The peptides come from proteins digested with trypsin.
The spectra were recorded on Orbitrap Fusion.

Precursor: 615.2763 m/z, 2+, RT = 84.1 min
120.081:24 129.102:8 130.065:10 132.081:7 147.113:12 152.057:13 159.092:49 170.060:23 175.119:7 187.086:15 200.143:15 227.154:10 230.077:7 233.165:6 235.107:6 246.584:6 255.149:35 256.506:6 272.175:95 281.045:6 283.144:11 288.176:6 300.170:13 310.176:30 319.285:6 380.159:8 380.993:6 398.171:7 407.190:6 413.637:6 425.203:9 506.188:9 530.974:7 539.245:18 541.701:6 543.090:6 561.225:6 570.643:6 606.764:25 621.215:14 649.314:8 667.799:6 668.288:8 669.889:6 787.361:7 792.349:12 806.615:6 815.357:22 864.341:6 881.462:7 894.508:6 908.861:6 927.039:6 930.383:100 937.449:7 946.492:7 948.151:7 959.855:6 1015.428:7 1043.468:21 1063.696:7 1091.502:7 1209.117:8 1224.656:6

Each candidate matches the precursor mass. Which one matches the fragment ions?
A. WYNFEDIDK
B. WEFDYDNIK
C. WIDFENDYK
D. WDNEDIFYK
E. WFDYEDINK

WIDFENDYK (C).

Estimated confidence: 99%
Ions assigned: imm F 120.08, y1-H2O 129.10, y1 147.11, imm W 159.09, ND internal 230.08, a2 272.18, b2 300.17, y2 310.18, y3-H2O 407.19, y3 425.20, DFEN internal 506.19, y4 539.25, precursor-NH3++ 606.76, y5 668.29, y6 815.36, y7 930.38, y8 1043.47